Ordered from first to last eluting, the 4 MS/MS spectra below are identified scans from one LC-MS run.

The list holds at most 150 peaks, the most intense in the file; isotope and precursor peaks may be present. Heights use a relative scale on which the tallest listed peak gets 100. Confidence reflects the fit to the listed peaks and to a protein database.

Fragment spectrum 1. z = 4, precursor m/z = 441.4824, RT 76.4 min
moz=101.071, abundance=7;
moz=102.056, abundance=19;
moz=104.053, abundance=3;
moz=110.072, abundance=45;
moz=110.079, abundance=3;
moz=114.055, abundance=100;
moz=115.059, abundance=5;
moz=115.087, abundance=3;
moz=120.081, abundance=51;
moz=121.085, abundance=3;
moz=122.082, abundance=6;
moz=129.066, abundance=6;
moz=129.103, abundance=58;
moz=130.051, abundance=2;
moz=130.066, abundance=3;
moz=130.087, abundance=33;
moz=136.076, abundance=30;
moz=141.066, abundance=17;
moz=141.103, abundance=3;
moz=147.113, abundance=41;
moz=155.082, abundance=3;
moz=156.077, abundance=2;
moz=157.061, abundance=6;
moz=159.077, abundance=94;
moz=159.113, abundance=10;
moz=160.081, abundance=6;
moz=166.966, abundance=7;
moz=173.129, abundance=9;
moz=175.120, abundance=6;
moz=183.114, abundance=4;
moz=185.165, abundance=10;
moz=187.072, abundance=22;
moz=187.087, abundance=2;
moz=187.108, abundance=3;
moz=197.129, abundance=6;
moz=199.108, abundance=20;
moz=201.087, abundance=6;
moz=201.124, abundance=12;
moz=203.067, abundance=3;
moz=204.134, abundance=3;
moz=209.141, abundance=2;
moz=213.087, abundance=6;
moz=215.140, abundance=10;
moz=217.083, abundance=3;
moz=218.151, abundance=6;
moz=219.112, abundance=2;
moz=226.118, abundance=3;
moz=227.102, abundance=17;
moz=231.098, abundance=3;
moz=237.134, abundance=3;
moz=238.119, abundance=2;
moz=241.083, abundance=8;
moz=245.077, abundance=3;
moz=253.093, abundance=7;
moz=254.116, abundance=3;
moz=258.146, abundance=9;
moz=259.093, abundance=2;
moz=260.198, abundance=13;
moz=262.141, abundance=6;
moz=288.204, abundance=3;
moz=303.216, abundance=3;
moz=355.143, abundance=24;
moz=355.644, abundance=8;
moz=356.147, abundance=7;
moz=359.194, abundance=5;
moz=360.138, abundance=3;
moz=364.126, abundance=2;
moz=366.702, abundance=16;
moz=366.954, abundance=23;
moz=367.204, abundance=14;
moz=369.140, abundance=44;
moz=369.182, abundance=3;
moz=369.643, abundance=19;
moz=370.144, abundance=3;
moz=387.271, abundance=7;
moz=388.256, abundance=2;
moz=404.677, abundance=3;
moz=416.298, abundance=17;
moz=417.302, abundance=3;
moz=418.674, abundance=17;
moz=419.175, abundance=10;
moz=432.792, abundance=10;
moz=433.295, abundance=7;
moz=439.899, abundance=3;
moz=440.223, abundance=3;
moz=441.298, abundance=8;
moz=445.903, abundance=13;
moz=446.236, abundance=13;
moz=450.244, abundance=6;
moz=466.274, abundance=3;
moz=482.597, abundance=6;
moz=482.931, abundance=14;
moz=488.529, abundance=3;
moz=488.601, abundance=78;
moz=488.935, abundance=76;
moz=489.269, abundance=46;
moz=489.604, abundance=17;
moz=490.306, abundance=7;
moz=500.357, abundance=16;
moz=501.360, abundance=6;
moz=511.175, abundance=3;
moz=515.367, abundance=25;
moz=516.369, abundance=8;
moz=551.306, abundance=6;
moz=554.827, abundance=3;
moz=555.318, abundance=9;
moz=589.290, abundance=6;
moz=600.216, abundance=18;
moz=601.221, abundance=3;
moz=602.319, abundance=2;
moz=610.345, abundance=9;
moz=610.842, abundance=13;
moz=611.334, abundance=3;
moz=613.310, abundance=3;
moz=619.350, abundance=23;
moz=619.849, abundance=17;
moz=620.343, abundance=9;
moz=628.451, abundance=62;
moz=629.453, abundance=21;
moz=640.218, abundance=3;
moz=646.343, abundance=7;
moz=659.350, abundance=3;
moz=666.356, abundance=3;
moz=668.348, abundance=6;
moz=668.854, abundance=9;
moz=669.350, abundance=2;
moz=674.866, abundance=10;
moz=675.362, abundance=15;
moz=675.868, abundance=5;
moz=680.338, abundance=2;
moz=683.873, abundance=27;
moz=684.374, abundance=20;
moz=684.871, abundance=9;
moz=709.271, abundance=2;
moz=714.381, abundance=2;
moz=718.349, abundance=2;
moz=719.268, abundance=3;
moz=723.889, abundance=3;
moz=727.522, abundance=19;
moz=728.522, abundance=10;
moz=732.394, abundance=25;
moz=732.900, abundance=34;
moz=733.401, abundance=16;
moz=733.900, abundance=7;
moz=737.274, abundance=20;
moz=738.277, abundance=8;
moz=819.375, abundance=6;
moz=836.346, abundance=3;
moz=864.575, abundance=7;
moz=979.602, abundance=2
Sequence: [Acetyl]-ADAPEEEDHVLVLRK
Probability: 99%
Could also be: none
Elemental formula: C76H123N21O27
Precursor error: +6.1 ppm
Neutral mass: 1761.900 Da
Labelled peaks: imm. E = 102.056; imm. H = 110.072; b1 = 114.055; b1 iso1 = 115.059; y1-H2O = 129.103; y1-NH3 = 130.087; y1 = 147.113; int. DA-CO = 159.077; int. DA-CO iso1 = 160.081; int. DA = 187.072; int. PE-CO = 199.108; a2 = 201.087; int. HV-CO = 209.141; int. ED-CO = 217.083; int. PE = 227.102; int. EE-CO = 231.098; int. HV = 237.134; int. EE-H2O = 241.083; int. ED = 245.077; int. DH = 253.093; int. EE = 259.093; y2 = 303.216; int. PEE = 356.147; y12^4 = 366.702; y12^4 iso1 = 366.954; y12^4 iso2 = 367.204; y3 = 416.298; y3 iso1 = 417.302; y7^2 = 432.792; y7^2 iso1 = 433.295; y12^3 = 488.601; y12^3 iso1 = 488.935; y12^3 iso2 = 489.269; y12^3 iso3 = 489.604; y8^2 = 490.306; int. EEDH = 511.175; y4 = 515.367; y4 iso1 = 516.369; y9^2 = 554.827; int. PEEED = 600.216; int. PEEED iso1 = 601.221; y10-H2O^2 = 610.345; y10-NH3^2 = 610.842; y10^2 = 619.350; y10^2 iso1 = 619.849; y5 = 628.451; y5 iso1 = 629.453; y11-H2O^2 = 674.866; y11-NH3^2 = 675.362; y11-NH3^2 iso1 = 675.868; y11^2 = 683.873; y11^2 iso1 = 684.374; y11^2 iso2 = 684.871; y12-NH3^2 = 723.889; y6 = 727.522; y6 iso1 = 728.522; y12^2 = 732.394; y12^2 iso1 = 732.900; y12^2 iso2 = 733.401; y12^2 iso3 = 733.900; int. PEEEDH = 737.274; int. PEEEDH iso1 = 738.277; y7 = 864.575; y8 = 979.602

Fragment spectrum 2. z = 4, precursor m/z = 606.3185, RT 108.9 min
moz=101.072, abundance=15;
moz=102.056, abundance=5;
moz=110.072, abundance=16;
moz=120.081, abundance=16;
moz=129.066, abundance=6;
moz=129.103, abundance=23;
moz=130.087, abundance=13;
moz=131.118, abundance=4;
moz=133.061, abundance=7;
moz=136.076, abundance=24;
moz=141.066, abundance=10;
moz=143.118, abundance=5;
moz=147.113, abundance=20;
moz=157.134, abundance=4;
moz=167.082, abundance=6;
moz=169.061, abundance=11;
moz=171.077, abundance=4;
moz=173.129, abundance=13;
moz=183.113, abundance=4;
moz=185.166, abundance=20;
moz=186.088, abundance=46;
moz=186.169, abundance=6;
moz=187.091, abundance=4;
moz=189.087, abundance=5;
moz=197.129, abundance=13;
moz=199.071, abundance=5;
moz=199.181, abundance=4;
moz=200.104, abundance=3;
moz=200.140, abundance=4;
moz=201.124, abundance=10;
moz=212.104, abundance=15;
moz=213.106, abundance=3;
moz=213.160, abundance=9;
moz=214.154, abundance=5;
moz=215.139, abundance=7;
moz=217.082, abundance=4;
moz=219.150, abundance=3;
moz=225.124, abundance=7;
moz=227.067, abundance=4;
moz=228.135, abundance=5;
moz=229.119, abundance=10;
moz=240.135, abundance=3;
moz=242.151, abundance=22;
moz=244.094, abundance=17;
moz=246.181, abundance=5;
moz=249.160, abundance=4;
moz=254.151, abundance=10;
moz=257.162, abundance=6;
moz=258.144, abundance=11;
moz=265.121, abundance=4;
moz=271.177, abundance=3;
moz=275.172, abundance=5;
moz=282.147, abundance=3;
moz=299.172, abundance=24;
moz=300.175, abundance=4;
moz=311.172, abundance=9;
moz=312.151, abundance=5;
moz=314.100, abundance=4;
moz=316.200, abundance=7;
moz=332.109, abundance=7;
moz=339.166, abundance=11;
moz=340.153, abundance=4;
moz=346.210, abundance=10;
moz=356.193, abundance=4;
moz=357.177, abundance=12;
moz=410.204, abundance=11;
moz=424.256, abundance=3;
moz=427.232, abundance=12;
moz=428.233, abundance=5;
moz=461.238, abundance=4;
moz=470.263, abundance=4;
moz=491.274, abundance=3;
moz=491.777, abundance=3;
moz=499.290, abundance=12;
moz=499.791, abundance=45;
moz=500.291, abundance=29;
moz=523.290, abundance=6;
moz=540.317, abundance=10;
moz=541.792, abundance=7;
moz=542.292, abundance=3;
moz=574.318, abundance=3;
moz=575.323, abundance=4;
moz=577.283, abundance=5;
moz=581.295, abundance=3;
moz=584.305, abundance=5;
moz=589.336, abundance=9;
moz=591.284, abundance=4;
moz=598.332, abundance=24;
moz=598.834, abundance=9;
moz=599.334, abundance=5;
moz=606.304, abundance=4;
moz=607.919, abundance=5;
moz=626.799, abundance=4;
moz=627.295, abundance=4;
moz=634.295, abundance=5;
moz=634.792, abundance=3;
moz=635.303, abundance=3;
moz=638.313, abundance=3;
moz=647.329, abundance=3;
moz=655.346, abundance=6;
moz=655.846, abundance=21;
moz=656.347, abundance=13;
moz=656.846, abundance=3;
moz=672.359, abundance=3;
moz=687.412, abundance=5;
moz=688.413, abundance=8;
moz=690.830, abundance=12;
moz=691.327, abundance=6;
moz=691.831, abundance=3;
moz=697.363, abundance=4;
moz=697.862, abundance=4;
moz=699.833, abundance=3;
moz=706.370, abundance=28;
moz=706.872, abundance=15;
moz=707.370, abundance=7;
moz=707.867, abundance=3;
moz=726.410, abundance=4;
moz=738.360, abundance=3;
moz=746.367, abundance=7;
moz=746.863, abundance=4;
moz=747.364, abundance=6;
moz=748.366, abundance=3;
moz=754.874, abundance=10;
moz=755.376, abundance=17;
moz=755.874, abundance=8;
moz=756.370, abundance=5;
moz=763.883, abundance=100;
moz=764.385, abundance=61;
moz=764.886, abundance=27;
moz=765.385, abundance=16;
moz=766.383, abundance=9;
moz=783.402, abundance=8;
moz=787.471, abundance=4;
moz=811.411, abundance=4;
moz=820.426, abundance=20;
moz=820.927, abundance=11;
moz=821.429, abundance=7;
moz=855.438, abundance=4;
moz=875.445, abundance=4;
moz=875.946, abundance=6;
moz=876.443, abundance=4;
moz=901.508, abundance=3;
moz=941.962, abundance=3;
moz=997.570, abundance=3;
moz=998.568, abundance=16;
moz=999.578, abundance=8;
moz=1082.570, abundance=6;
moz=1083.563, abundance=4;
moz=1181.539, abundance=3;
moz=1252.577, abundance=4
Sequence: ANLQIDQIN[Deamidated]TDLNLERSHAQK
Probability: 99%
Could also be: none
Elemental formula: C101H168N32O37
Precursor error: +8.3 ppm
Neutral mass: 2421.245 Da
Labelled peaks: imm. Q = 101.072; imm. E = 102.056; imm. H = 110.072; y1-H2O = 129.103; y1-NH3 = 130.087; y1 = 147.113; b2-NH3 = 169.061; b2 = 186.088; b2 iso1 = 187.091; int. N[Deamidated]T-CO = 189.087; int. N[Deamidated]T-H2O = 199.071; int. AQ = 200.104; int. NL-CO = 200.140; int. ID-CO = 201.124; int. LQ-CO = 214.154; int. N[Deamidated]T = 217.082; int. NL = 228.135; int. ID = 229.119; int. LQ = 242.151; int. DQ = 244.094; y2-H2O = 257.162; y2-NH3 = 258.144; a3 = 271.177; y2 = 275.172; b3-NH3 = 282.147; b3 = 299.172; b3 iso1 = 300.175; int. N[Deamidated]TD-H2O = 314.100; int. N[Deamidated]TD = 332.109; y3 = 346.210; int. NLQ = 356.193; int. QID = 357.177; b4-NH3 = 410.204; b4 = 427.232; b4 iso1 = 428.233; int. LQID = 470.263; b5-NH3 = 523.290; b5 = 540.317; y9^2 = 541.792; y9^2 iso1 = 542.292; y10^2 = 598.332; y10^2 iso1 = 598.834; y10^2 iso2 = 599.334; b6-NH3 = 638.313; y11-NH3^2 = 647.329; b6 = 655.346; y11^2 = 655.846; y11^2 iso1 = 656.347; y11^2 iso2 = 656.846; y12-H2O^2 = 697.363; y12-H2O^2 iso1 = 697.862; y12^2 = 706.370; y12^2 iso1 = 706.872; y12^2 iso2 = 707.370; y12^2 iso3 = 707.867; y6 = 726.410; y13-H2O^2 = 754.874; y13-NH3^2 = 755.376; y13-NH3^2 iso1 = 755.874; y13-NH3^2 iso2 = 756.370; y13^2 = 763.883; y13^2 iso1 = 764.385; y13^2 iso2 = 764.886; y13^2 iso3 = 765.385; b7 = 783.402; y14^2 = 820.426; y14^2 iso1 = 820.927; y14^2 iso2 = 821.429; y7 = 855.438; y15-H2O^2 = 875.445; y15-NH3^2 = 875.946; y15-NH3^2 iso1 = 876.443; y16^2 = 941.962; y9 = 1082.570

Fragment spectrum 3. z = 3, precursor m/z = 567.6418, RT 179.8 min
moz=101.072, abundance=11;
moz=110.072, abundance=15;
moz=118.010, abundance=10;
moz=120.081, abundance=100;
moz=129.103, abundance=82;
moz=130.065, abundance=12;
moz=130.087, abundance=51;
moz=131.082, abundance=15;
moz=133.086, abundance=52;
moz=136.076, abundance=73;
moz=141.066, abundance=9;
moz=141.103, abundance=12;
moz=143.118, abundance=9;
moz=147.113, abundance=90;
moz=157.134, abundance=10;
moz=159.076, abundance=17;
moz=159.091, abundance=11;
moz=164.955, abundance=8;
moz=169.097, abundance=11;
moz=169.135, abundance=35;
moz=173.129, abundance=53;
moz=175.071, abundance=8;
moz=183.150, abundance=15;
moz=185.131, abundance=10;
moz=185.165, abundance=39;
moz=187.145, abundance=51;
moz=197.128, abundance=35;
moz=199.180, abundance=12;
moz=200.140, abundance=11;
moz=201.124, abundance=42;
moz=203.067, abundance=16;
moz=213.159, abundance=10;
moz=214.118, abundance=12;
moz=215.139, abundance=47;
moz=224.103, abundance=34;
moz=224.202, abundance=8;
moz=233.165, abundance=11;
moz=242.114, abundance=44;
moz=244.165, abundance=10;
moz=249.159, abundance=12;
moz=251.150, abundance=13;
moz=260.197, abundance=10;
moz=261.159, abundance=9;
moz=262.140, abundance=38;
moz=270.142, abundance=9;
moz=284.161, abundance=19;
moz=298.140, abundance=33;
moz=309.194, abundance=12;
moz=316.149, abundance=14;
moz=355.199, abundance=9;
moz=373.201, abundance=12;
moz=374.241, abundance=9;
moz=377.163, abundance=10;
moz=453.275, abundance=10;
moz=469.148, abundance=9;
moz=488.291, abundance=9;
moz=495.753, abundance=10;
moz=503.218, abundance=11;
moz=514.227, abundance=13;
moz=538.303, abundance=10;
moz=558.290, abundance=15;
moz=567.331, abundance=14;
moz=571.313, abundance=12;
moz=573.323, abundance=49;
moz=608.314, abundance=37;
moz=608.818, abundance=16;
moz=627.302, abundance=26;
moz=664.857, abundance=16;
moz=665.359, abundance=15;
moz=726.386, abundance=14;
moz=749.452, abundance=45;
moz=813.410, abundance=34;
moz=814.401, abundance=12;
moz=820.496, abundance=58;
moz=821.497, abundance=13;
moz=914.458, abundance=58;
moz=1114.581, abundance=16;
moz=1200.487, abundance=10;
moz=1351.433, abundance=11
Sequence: GTTILTSLTSVLHDN[Deamidated]K
Probability: 99%
Could also be: none
Elemental formula: C73H125N19O27
Precursor error: +2.5 ppm
Neutral mass: 1699.904 Da
Labelled peaks: imm. H = 110.072; y1-H2O = 129.103; y1-NH3 = 130.087; a2 = 131.082; b2-H2O = 141.066; y1 = 147.113; b2 = 159.076; b3-H2O = 242.114; y2 = 262.140; b4-H2O = 355.199; b4 = 373.201; y3 = 377.163; y4 = 514.227; y11^2 = 608.314; y11^2 iso1 = 608.818; y5 = 627.302; y12^2 = 664.857; y12^2 iso1 = 665.359; y6 = 726.386; y7 = 813.410; y8 = 914.458; y10 = 1114.581

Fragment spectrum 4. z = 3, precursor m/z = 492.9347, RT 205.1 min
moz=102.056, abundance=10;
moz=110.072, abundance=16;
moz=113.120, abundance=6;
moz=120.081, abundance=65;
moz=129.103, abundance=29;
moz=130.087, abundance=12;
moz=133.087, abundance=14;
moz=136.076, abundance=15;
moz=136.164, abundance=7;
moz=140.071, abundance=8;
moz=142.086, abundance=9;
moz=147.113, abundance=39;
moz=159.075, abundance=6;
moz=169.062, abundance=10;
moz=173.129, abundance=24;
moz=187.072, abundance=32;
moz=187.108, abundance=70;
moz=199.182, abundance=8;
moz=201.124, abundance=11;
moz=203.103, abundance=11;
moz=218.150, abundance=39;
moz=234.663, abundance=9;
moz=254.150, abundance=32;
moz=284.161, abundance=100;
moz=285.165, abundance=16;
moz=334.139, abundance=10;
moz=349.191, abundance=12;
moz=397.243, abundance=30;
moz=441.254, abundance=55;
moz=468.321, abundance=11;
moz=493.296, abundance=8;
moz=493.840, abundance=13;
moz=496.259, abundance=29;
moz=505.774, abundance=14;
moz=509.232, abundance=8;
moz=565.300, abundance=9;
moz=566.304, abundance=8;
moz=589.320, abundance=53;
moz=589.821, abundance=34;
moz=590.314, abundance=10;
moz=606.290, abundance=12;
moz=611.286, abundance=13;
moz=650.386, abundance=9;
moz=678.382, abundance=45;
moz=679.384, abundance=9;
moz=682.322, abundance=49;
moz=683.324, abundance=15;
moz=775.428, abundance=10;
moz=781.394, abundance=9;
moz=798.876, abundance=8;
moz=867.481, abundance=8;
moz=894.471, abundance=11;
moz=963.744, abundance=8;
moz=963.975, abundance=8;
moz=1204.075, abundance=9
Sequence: [Acetyl]-ESVPKLVADFMAK
Probability: 99%
Could also be: none
Elemental formula: C67H109N15O20S
Precursor error: +8.7 ppm
Neutral mass: 1475.782 Da
Labelled peaks: imm. E = 102.056; imm. F = 120.081; y1-H2O = 129.103; y1-NH3 = 130.087; y1 = 147.113; y2-NH3 = 201.124; y2 = 218.150; int. SVP = 284.161; int. SVP iso1 = 285.165; int. ADF = 334.139; y3 = 349.191; y4 = 496.259; b5-H2O = 565.300; y5 = 611.286; b6-H2O = 678.382; b6-H2O iso1 = 679.384; y6 = 682.322; y6 iso1 = 683.324; y7 = 781.394; y8 = 894.471

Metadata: The sample under study is from Homo sapiens. Proteomic profiling of purified human hepatocytes and the HepG2 hepatoma cell line. Runs appear to include lysate (L) and trypsin-digest (T) preparations across several sample batches. Conditions of this sample: method: Q Exactive, LC-MS/MS. For digestion, trypsin was used. The fragmentation method was HCD.